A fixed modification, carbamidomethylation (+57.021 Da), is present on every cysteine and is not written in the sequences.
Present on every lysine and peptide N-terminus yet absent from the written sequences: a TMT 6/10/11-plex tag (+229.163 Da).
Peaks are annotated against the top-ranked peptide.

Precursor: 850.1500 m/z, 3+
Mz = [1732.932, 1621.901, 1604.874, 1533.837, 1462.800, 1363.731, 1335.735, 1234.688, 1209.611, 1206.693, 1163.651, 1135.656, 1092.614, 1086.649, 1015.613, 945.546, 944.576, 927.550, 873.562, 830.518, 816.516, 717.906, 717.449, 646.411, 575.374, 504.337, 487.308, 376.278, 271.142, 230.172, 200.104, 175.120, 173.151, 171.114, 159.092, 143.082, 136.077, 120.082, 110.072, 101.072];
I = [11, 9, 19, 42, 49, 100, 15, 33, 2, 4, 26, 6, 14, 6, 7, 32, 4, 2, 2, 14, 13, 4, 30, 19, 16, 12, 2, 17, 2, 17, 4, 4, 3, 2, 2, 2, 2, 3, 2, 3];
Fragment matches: [(376.278, "y1 +K"), (504.337, "y2 +Q"), (575.374, "y3 +A"), (646.411, "y4 +A"), (717.449, "y5 +A"), (816.516, "y6 +V"), (944.576, "y7 +Q"), (1015.613, "y8 +A"), (1086.649, "y9 +A"), (830.518, "b3 +KQD"), (945.546, "b4 +D"), (1092.614, "b5 +F"), (1163.651, "b6 +A"), (1234.688, "b7 +A"), (1363.731, "b8 +E"), (1462.800, "b9 +V"), (1533.837, "b10 +A"), (1604.874, "b11 +A"), (1732.932, "b12 +Q"), (487.308, "y2-NH3"), (927.550, "y7-NH3"), (1135.656, "a6"), (1206.693, "a7"), (1335.735, "a8"), (143.082, "AA internal"), (171.114, "VA internal"), (200.104, "AQ internal"), (271.142, "AAQ internal"), (101.072, "imm Q"), (120.082, "imm F"), (230.172, "cleaved tag")]
First choice: KQDDFAAEVAAQVAAAQK
Posterior probability: 0.99
Chemical formula: C104[13C]12H189N26[15N]3O34
Calculated monoisotopic mass: 2547.4265 Da
Error: +0.6 ppm
Bonds covered: 15 of 17
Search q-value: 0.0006
Source protein: Elongation factor Ts (tsf, Q0KA17)
Location: 274-291
Taxon: Cupriavidus necator

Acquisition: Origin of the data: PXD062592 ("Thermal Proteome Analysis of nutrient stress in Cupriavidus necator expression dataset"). The sample originates from Cupriavidus necator H16. Proteins were digested with trypsin. Instrument = Q Exactive. Processing: isotope clusters collapsed and converted to charge 1; other peaks left as measured.